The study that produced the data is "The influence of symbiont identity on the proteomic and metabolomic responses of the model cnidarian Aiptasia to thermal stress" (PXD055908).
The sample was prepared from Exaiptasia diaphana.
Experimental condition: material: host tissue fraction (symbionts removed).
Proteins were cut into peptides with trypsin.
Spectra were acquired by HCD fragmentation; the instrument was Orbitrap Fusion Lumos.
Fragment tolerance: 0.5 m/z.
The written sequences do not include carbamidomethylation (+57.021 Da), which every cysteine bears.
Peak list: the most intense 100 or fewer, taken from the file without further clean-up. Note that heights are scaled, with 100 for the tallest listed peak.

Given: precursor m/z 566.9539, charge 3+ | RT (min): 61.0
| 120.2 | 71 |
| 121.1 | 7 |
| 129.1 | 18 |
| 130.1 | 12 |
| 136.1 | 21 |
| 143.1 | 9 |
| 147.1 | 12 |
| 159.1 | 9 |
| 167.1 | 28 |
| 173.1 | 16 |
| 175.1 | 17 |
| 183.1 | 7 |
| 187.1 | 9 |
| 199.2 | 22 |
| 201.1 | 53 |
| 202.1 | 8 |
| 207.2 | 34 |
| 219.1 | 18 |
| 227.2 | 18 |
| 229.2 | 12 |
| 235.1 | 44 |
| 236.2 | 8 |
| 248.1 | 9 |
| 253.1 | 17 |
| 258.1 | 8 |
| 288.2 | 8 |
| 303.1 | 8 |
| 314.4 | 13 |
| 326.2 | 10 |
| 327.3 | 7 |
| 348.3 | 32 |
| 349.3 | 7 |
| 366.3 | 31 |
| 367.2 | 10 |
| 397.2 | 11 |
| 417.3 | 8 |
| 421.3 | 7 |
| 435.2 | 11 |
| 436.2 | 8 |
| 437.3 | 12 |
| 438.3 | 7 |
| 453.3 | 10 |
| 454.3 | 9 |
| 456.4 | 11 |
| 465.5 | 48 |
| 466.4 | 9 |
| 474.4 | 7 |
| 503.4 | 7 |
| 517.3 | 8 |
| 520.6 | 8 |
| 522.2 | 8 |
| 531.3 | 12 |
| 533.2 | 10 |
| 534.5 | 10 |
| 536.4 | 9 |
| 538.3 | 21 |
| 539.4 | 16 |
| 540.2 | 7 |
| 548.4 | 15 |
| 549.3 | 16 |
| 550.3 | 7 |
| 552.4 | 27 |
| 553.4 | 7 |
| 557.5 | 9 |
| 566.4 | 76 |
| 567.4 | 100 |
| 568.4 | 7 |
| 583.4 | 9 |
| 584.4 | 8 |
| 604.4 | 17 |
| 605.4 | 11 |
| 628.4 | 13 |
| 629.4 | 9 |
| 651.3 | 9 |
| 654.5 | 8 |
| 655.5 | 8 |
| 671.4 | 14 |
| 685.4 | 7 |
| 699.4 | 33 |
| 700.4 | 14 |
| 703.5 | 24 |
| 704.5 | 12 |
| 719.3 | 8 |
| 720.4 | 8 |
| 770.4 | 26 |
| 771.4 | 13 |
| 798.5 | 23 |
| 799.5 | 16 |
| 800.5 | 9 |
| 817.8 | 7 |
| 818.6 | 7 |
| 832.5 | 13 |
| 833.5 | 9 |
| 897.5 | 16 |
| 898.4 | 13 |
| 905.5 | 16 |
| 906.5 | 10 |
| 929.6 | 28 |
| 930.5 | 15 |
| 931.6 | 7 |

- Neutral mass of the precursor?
  The calculation (m/z − 1.00728) × 3 returns 1697.840 Da.

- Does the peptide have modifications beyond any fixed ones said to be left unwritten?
  The answer is no.

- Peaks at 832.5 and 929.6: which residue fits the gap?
  Gap 97.1: proline (P), residue mass 97.1.

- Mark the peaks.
  147.1 (y1), 604.4 (y5), 703.5 (y6), 832.5 (y7), 929.6 (y8), 465.5 (y8²⁺), 253.1 (b2), 366.3 (b3), 437.3 (b4), 219.1 (b4²⁺), 552.4 (b5), 699.4 (b6), 770.4 (b7), 548.4 (b10²⁺), 685.4 (y6-H2O), 235.1 (b2-H2O), 348.3 (b3-H2O), 120.2 (immonium F), 159.1 (immonium W), 367.2 (b3+i), 553.4 (b5+i), 700.4 (b6+i), 704.5 (y6+i), 771.4 (b7+i), 930.5 (y8+i)

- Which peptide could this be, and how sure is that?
  DHIADFAPEVAWVTK
Est. probability: 99%

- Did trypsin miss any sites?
  Count: 0.

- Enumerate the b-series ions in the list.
  b2, b3, b4, b5, b6, b7 and b10.

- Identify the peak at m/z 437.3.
  m/z 437.3 is b4: the first 4 residues (DHIA), charge 1+.